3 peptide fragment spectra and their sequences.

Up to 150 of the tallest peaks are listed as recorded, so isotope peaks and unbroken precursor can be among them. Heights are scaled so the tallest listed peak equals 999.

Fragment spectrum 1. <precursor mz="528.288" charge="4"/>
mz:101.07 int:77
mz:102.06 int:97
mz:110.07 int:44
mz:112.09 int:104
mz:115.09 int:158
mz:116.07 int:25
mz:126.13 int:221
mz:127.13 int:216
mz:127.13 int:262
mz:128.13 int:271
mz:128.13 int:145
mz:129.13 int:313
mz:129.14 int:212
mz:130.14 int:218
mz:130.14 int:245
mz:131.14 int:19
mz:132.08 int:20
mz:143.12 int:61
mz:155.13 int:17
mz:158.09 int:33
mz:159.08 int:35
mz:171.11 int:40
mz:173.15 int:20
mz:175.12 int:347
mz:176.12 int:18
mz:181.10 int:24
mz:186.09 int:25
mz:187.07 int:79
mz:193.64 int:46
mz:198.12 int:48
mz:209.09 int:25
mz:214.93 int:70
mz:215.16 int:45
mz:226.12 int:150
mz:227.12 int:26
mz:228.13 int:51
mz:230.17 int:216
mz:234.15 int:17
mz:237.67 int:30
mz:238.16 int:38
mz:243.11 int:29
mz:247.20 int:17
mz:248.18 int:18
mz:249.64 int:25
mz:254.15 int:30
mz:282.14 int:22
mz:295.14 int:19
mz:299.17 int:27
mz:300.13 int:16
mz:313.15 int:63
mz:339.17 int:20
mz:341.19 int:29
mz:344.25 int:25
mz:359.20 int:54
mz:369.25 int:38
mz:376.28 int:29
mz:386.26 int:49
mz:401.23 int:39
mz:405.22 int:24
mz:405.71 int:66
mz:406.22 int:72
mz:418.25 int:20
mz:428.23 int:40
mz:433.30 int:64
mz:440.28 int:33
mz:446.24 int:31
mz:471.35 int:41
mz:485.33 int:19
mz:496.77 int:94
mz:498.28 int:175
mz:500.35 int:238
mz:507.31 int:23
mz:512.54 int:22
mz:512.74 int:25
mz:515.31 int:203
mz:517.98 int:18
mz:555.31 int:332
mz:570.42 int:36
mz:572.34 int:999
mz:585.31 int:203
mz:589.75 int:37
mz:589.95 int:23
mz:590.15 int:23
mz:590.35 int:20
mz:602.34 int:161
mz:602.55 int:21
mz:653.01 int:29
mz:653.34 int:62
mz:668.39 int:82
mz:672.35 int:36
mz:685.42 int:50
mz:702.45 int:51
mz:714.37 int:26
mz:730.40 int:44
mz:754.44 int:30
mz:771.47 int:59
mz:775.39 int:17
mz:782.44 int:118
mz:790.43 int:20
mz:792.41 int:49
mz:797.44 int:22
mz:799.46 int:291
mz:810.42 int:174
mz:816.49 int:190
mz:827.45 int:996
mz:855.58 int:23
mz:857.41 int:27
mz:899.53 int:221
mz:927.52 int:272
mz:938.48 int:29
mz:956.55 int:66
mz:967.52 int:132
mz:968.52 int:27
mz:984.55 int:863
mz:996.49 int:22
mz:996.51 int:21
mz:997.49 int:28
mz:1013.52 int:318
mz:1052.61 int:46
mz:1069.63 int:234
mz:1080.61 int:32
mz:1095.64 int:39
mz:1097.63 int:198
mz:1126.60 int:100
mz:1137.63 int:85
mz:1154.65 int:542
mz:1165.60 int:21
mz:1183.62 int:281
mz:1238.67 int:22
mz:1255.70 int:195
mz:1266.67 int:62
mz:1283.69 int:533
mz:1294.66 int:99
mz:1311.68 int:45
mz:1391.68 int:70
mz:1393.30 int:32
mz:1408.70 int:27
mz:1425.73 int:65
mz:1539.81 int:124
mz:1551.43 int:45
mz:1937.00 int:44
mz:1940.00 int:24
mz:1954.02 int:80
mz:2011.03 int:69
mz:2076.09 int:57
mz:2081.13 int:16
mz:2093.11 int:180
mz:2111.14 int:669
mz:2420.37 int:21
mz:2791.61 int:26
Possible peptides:
#1 [+229.1629]-RADLNQGIGEPQSPSRR [0.99]
Backbone bonds with an ion: 14 of 16
Taxon: Homo sapiens
Neutral mass: 2109.123 Da
Stretches of unproven order: A2-D3, S15-R16
Matched peaks:
b3	572.34
y7	827.45
b7	984.55
b9	1154.65
b10	1283.69
y1	175.12
b3-NH3	555.31
y9	1013.52
reporter ion	129.13
b5	799.46
y11	1183.62
b6	927.52
reporter ion	128.13
reporter ion	127.13
reporter ion	130.14
a8	1069.63
reporter ion	126.13
a6	899.53
reporter ion	130.14
intact tag	230.17
reporter ion	127.13
reporter ion	129.14
y5-NH3	585.31
y4	515.31
b8	1097.63
a10	1255.70
y4-NH3	498.28
y7-NH3	810.42
y5	602.34
PQ internal	226.12
reporter ion	128.13
b7-NH3	967.52
b5-NH3	782.44
immonium R-NH3	112.09
y10	1126.60
y12-NH3	1294.66
immonium E	102.06
b9-NH3	1137.63
b4-NH3	668.39
AD internal	187.07
immonium Q	101.07
a7	956.55
y7-NH3²⁺	405.71
y13	1425.73
PQS internal	313.15
PQSPSR internal	653.34
b10-NH3	1266.67
GI-CO internal	143.12
a5	771.47
LN internal	228.13
b4	685.42
PQ-CO internal	198.12
b1²⁺	193.64
y12	1311.68
y6	730.40
SPSR internal	428.23
GI internal	171.11
y3-NH3	401.23
AD-CO internal	159.08
b2-NH3	440.28
y1-NH3	158.09
b8-NH3	1080.61
PSR internal	341.19
NQ internal	243.11
y8-H2O	938.48
y9-NH3+i	997.49
b7-NH3+i	968.52
y13-NH3	1408.70
QGI internal	299.17
PQ internal+i	227.12
y4-NH3²⁺	249.64
QG internal	186.09
y7-H2O²⁺	405.22
y9-NH3	996.49
y11-H2O	1165.60
y3	418.25
reporter ion	131.14
PQS-H2O internal	295.14
y1+i	176.12
NQG internal	300.13

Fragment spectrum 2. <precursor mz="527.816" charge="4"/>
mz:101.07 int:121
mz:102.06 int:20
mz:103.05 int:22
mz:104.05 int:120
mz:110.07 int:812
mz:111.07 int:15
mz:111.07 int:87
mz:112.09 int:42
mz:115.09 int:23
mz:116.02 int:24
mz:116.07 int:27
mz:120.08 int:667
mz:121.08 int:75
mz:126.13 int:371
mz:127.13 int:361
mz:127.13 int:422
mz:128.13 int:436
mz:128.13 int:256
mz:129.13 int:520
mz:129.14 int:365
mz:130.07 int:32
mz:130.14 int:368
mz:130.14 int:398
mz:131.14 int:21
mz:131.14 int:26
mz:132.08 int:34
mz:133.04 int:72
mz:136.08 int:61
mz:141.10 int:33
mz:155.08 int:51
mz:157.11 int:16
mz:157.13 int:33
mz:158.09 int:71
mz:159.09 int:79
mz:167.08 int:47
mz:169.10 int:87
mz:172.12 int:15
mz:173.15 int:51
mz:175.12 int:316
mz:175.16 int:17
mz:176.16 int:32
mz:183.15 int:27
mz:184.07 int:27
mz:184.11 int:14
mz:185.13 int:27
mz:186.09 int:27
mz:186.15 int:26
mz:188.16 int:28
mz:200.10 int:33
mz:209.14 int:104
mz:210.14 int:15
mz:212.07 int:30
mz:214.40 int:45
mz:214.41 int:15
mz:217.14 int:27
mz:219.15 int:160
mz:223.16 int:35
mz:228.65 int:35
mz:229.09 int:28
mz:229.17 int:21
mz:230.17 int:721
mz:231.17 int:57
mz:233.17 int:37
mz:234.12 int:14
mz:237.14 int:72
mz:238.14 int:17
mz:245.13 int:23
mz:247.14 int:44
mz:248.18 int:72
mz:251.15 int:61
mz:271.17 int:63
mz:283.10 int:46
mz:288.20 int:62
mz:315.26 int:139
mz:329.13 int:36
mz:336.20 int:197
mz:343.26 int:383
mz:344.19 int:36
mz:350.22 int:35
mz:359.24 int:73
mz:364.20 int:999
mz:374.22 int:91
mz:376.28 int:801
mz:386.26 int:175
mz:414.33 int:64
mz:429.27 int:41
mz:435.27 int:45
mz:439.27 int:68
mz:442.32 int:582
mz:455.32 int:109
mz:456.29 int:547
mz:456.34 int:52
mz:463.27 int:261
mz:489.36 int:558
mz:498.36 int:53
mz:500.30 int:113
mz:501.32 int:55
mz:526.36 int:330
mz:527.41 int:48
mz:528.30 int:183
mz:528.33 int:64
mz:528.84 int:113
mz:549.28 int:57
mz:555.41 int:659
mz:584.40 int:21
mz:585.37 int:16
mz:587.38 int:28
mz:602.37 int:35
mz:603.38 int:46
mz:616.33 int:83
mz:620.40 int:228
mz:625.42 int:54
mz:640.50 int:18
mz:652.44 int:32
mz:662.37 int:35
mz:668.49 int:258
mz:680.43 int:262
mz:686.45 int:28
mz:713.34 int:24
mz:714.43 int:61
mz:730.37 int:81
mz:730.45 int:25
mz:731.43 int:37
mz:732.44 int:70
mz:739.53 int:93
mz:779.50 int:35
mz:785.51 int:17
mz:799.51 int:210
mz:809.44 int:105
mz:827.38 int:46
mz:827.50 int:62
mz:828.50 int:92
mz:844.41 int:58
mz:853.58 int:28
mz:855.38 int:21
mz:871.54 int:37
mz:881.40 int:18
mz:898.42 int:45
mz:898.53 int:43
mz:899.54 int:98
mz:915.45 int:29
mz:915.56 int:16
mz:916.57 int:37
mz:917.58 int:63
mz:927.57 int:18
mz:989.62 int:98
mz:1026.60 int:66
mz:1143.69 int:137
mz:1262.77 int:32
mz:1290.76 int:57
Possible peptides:
#1 [+42.0106]-ALHVPK[+229.1629]APGFAQMLK[+229.1629] [0.90]
Backbone bonds with an ion: 6 of 14
Taxon: Homo sapiens
Neutral mass: 2107.235 Da
Stretches of unproven order: A1-H3, P5-K6, A7-Q12
Matched peaks:
b3	364.20
immonium H	110.07
y1	376.28
intact tag	230.17
immonium F	120.08
y2	489.36
reporter ion	129.13
reporter ion	128.13
reporter ion	127.13
reporter ion	130.14
reporter ion	126.13
reporter ion	130.14
reporter ion	129.14
reporter ion	127.13
PK[+229.1629]A internal	526.36
PK[+229.1629]APG internal	680.43
b4	463.27
reporter ion	128.13
y3	620.40
a3	336.20
immonium Q	101.07
immonium M	104.05
immonium H+i	111.07
immonium F+i	121.08
b6	917.58
PK[+229.1629]APGF internal	827.50
intact tag+i	231.17
VPK[+229.1629]A internal	625.42
y3-NH3	603.38
a4	435.27
y4-NH3	731.43
LHV internal	350.22
reporter ion	131.14
y4-H2O	730.45
reporter ion	131.14

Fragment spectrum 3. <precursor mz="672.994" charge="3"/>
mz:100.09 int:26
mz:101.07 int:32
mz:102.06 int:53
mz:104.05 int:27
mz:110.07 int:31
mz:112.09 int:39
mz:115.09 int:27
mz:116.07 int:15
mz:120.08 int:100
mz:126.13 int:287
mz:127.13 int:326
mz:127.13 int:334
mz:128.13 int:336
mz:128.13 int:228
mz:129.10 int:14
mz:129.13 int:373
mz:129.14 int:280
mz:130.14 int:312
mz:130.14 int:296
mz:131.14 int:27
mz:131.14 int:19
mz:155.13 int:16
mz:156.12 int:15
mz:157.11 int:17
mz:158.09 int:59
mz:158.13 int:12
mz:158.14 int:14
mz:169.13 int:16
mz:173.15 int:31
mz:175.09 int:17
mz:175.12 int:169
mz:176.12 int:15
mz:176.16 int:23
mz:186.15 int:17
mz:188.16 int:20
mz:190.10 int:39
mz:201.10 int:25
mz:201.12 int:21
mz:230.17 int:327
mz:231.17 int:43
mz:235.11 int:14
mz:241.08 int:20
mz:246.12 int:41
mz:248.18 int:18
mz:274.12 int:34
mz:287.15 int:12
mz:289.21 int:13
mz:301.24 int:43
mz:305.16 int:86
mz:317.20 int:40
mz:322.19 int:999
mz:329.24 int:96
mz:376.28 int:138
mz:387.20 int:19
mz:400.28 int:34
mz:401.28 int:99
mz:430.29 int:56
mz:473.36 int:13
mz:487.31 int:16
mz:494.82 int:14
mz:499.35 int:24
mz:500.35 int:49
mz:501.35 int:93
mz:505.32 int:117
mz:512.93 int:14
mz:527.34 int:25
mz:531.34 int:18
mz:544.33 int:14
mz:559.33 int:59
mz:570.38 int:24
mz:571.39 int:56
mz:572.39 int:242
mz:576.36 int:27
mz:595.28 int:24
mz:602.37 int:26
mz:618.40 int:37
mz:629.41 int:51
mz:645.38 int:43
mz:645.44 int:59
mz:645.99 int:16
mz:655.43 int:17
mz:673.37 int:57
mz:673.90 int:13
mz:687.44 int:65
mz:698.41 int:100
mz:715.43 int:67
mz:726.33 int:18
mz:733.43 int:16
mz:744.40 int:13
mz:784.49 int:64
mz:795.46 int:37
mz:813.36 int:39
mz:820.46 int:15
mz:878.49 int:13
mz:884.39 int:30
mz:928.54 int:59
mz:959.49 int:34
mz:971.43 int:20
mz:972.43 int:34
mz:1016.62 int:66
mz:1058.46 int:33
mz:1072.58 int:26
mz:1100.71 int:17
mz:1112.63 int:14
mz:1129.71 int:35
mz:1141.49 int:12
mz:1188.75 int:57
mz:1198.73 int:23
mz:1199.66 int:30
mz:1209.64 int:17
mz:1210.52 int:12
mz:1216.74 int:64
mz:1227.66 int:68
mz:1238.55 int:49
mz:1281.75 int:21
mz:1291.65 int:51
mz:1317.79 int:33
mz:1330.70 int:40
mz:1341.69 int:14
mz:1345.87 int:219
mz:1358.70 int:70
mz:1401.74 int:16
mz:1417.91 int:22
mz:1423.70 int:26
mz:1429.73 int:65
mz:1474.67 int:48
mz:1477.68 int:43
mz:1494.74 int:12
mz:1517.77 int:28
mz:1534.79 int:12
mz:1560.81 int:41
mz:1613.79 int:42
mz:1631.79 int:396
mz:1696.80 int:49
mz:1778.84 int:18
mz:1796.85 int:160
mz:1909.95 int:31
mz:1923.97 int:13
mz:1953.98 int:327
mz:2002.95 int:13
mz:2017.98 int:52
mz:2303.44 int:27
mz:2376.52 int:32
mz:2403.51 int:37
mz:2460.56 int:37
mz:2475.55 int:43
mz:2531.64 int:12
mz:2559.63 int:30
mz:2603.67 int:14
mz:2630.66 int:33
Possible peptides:
#1 [+229.1629]-SLERPM[+15.9949]SSASMASDFR [0.99]
Backbone bonds with an ion: 12 of 15
Taxon: Homo sapiens
Neutral mass: 2015.960 Da
Stretches of unproven order: P5-M6, A12-D14
Matched peaks:
y2	322.19
b14-CH4SO	1631.79
reporter ion	129.13
reporter ion	128.13
reporter ion	127.13
intact tag	230.17
reporter ion	127.13
reporter ion	130.14
reporter ion	130.14
reporter ion	126.13
reporter ion	129.14
reporter ion	128.13
y1	175.12
immonium F	120.08
b4-NH3	698.41
y2-NH3	305.16
b11-CH4SO	1358.70
b10-CH4SO	1227.66
b4	715.43
a4	687.44
b12-CH4SO	1429.73
b3	559.33
y1-NH3	158.09
b2	430.29
immonium E	102.06
b10	1291.65
y12-CH4SO	1238.55
intact tag+i	231.17
b1	317.20
y7	813.36
immonium R-NH3	112.09
b5-NH3	795.46
y10	1058.46
y8	884.39
immonium M	104.05
reporter ion	131.14
y5	595.28
y9	971.43
reporter ion	131.14
a3	531.34
y6	726.33
y1-H2O	157.11
y1+i	176.12
a1	289.21
y11-CH4SO	1141.49

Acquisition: The material is from Homo sapiens. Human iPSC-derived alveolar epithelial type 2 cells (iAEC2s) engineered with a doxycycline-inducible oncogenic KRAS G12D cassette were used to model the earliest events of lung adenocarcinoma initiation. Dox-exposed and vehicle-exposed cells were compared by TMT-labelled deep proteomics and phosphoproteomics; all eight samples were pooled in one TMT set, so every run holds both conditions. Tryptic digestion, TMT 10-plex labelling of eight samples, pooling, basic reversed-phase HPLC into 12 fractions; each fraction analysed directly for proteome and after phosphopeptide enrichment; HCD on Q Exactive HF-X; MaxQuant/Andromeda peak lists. Proteolytic enzyme: trypsin. For these measurements the instrument was Q Exactive HF-X. Fragments with a clear isotope pattern were recalculated as singly charged ions.